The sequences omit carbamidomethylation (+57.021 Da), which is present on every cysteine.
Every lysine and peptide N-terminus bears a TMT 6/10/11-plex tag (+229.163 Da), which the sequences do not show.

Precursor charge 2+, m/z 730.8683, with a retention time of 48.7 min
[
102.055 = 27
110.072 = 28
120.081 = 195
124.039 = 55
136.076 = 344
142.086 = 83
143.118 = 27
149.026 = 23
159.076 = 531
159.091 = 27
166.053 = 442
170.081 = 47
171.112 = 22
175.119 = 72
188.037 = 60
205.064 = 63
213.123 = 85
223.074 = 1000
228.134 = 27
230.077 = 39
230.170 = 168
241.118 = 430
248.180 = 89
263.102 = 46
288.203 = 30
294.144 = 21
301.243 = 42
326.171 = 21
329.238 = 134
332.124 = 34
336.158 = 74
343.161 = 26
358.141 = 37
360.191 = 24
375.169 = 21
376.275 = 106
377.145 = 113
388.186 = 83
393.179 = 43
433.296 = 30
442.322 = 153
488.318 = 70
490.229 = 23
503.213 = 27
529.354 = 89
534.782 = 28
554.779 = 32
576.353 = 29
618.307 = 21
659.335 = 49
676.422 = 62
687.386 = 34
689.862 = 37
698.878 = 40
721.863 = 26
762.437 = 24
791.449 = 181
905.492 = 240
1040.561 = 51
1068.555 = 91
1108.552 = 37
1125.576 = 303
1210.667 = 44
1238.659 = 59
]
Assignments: 166.053 is y_1+ +M[Oxidation], 223.074 is y_2+ +G, 336.158 is y_3+ +I, 393.179 is y_4+ +G, 329.238 is b_1+ +V, 442.322 is b_2+ +I, 529.354 is b_3+ +S, 676.422 is b_4+ +F, 791.449 is b_5+ +D, 905.492 is b_6+ +N, 1068.555 is b_7+ +Y, 1125.576 is b_8+ +G, 1238.659 is b_9+ +I, 102.055 is y_1-CH4SO+, 159.076 is y_2-CH4SO+, 205.064 is y_2-H2O+, 375.169 is y_4-H2O+, 1108.552 is b_8-NH3+, 301.243 is a_1+, 1040.561 is a_7+, 1210.667 is a_9+, 721.863 is precursor-H2O++, 143.118 is int GI-CO, 171.112 is int GI, 228.134 is int GIG, 230.077 is int DN, 263.102 is int FD, 377.145 is int FDN, 120.081 is immonium F, 136.076 is immonium Y, 230.170 is whole tag
Top candidate: VISFDNYGIGM[Oxidation]
Chance of being right: 99%
Runners-up: nothing close
Molecular formula: C63[13C]4H102N13[15N]O20S
Share of listed intensity explained: 72%
Cleavages seen: 10 of 10
Residues whose order the peaks leave open: none

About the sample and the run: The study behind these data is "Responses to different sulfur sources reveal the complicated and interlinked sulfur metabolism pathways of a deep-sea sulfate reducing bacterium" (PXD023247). The sample was sourced from Oceanidesulfovibrio marinus. Sample conditions: run type: fraction series; strain: CS1; material: cells. The protein sample was treated with trypsin for digestion. Run on Q Exactive Plus, fragmented with HCD.